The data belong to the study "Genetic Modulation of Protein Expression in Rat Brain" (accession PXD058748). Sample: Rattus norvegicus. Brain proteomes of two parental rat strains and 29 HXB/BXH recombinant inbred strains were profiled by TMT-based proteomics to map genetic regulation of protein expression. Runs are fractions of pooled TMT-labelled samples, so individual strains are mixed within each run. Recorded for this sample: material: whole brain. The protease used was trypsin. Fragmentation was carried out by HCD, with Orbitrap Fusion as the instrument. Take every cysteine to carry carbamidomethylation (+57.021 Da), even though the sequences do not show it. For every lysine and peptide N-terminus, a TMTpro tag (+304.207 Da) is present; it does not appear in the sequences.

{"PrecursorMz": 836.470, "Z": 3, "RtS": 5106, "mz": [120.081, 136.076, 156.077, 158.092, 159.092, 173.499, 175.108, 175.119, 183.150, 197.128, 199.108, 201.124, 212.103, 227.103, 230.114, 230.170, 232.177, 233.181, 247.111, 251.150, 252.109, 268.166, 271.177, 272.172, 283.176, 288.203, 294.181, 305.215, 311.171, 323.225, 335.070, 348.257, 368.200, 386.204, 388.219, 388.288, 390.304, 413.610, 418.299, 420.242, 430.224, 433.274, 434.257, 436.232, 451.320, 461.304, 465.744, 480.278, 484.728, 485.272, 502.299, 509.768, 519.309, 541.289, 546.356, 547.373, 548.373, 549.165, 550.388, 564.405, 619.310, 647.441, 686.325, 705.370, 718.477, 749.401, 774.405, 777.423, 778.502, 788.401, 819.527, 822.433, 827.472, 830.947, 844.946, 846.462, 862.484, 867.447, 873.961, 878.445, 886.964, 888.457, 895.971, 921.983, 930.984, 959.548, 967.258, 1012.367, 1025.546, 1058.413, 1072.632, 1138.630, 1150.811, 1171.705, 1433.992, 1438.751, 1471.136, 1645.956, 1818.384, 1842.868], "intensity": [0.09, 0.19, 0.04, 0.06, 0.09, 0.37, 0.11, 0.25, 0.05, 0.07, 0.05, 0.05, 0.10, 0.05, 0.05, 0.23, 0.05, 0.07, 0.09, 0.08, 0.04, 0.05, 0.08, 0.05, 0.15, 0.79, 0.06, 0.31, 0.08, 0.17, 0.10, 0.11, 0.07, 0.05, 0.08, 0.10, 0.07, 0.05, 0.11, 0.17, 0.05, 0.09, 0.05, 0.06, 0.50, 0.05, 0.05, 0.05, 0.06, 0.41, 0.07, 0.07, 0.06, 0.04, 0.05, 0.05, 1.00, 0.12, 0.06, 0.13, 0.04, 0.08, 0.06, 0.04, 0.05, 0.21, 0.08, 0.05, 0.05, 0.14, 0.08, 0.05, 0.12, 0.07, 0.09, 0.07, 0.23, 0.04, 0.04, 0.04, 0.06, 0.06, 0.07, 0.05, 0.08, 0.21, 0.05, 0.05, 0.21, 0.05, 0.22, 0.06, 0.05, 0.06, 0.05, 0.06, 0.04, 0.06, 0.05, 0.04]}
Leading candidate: DVTELYLEGNHLTAVPK (confidence 99%)
Modified residues: only the fixed ones; Chemical formula: C101[13C]14H185N23[15N]4O34; Share of listed intensity explained: 33%; Backbone bonds with an ion: 13 of 16; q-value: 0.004; Source protein: Slit homolog 3 protein (Slit3, O88280); Organism: Rattus norvegicus
Marked peaks: [(548.373, "y2"), (451.320, "y1"), (305.215, "whole tag"), (862.484, "b5"), (749.401, "b4"), (1025.546, "b6"), (136.076, "Imm-Y"), (420.242, "b1"), (788.401, "b11²⁺"), (844.946, "b12²⁺"), (647.441, "y3"), (930.984, "b14²⁺"), (819.527, "y5"), (1138.630, "b7"), (519.309, "b2"), (1438.751, "b10"), (921.983, "b14-H2O²⁺"), (718.477, "y4"), (268.166, "internal-AVP")]